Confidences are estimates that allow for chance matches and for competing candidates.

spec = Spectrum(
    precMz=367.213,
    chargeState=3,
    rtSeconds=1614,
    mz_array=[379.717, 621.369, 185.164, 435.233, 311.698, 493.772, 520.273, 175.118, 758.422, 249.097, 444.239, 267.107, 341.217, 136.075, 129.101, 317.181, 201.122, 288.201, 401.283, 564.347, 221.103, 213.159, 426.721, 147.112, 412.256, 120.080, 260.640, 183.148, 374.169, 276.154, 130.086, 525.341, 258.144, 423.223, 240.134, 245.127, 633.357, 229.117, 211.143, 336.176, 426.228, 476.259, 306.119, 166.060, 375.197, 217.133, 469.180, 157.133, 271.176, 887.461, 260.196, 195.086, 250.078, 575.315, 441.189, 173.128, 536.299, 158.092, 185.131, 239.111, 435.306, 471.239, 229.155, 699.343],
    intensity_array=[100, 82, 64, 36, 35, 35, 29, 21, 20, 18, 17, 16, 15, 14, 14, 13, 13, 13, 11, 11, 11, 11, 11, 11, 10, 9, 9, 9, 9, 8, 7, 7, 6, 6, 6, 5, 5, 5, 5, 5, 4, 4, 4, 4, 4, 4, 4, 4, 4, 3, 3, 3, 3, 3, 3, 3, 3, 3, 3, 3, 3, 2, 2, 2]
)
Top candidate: LVEHGYLLR
Certainty: high
Mods: none | Theoretical neutral mass: 1098.6186 Da | Intensity explained: 63% | Backbone bonds with an ion: 8 of 8 | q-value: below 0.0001 | Protein: Xylosyltransferase sqv-6 (sqv-6, Q965Q8) | Protein's organism: Caenorhabditis elegans | Neutral mass: 1098.617 Da | Residues the ladder does not order: none
Peak assignments: imm(Y) at 136.075; y1-NH3 at 158.092; y1 at 175.118; a2 at 185.164; int(HG) at 195.086; int(VE-CO) at 201.122; b2 at 213.159; int(VE) at 229.117; int(EH-CO) at 239.111; b4^2 at 240.134; int(EH-H2O) at 249.097; int(EH) at 267.107; y2-NH3 at 271.176; y2 at 288.201; y6^2 at 379.717; y3 at 401.283; y7-H2O^2 at 435.233; y7^2 at 444.239; y8^2 at 493.772; y4 at 564.347; y5 at 621.369; b6 at 699.343; y6 at 758.422; y7 at 887.461

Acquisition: The biological material was derived from Caenorhabditis elegans. Conditions of this sample: material: embryos; treatment: heat stress (26 °C); extract: GFP-Trap immunoprecipitation. Proteins were digested with trypsin. The instrument was Orbitrap Exploris 480, and the fragmentation method was HCD.